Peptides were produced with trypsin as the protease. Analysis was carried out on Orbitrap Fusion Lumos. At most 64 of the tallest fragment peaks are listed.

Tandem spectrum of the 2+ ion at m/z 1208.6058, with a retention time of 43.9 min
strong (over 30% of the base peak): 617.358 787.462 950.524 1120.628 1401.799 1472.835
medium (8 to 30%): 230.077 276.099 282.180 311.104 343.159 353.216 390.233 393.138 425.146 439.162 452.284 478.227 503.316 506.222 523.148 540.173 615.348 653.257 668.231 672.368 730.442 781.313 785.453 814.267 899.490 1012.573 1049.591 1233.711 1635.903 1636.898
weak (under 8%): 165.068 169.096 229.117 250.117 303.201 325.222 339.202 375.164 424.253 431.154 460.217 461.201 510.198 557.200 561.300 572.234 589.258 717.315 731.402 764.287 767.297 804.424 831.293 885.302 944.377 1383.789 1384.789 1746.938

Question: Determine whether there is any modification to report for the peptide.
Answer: Yes, the peptide carries oxidation on M5.

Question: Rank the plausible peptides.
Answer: IDNYM[+15.9949]QYAPAIAVYGLNLSGVK (confidence 99%)

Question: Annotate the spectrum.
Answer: 169.096 int. AP, 229.117 b2, 230.077 int. DN, 276.099 int. M[+15.9949]Q, 282.180 int. PAI, 303.201 y3, 311.104 int. YM[+15.9949], 343.159 b3, 353.216 int. APAI, 390.233 y4, 393.138 int. DNY, 425.146 int. NYM[+15.9949], 439.162 int. YM[+15.9949]Q, 452.284 int. PAIAV, 460.217 int. QYAP, 478.227 a4, 503.316 y5, 506.222 b4, 510.198 int. M[+15.9949]QYA, 540.173 int. DNYM[+15.9949], 589.258 b5-CH4SO, 615.348 int. PAIAVY, 617.358 y6, 653.257 b5, 717.315 b6-CH4SO, 730.442 y7, 764.287 b6-NH3, 781.313 b6, 787.462 y8, 944.377 b7, 950.524 y9, 1049.591 y10, 1120.628 y11, 1233.711 y12, 1383.789 y14-H2O, 1384.789 y14-H2O M+1, 1401.799 y14, 1472.835 y15, 1635.903 y16, 1636.898 y16 M+1, 1746.938 y17-NH3

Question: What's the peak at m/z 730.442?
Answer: At m/z 730.442: y7, corresponding to the last 7 residues (LNLSGVK), charge 1+.